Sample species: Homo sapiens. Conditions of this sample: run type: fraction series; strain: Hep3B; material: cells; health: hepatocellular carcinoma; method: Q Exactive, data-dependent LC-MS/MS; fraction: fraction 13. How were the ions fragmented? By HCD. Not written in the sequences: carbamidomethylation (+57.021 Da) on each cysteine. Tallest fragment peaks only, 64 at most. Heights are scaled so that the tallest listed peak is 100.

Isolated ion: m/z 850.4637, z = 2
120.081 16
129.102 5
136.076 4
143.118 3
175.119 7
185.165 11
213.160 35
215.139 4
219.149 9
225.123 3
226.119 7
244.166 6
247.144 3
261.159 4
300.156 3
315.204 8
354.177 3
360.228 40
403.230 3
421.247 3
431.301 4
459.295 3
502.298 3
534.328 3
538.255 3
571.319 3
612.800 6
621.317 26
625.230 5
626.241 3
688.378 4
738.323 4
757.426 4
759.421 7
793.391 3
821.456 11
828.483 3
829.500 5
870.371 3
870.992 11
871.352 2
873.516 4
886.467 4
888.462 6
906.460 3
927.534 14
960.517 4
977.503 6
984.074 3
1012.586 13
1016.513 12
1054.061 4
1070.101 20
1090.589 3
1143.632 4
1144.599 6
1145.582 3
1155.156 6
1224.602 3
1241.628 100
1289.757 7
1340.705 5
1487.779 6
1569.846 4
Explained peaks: 1241.63 -> y10 | 360.23 -> b3 | 213.16 -> b2 | 621.32 -> y10^2+ | 120.08 -> imm. F | 1016.51 -> y8 | 185.17 -> a2 | 219.15 -> internal-FV-CO | 175.12 -> y1 | 226.12 -> internal-PQ | 759.42 -> y6 | 888.46 -> y7 | 612.80 -> y10-NH3^2+ | 1340.71 -> y11 | 261.16 -> internal-LF | 688.38 -> y5 | 431.30 -> a4 | 403.23 -> y3 | 354.18 -> internal-PQQ | 247.14 -> internal-FV | 459.30 -> b4 | 1224.60 -> y10-NH3 | 502.30 -> y4
Call: VLFVPQQEAWVVER (prob. 99%)
Theoretical neutral mass: 1698.9093 Da
Matched intensity: 59%
Source protein: Stomatin-like protein 2, mitochondrial (STOML2, Q9UJZ1)
Location: 38-51
Taxon: Homo sapiens
Neutral mass: 1698.913 Da
Order taken from the database: V1-L2, P5-Q6, V12-E13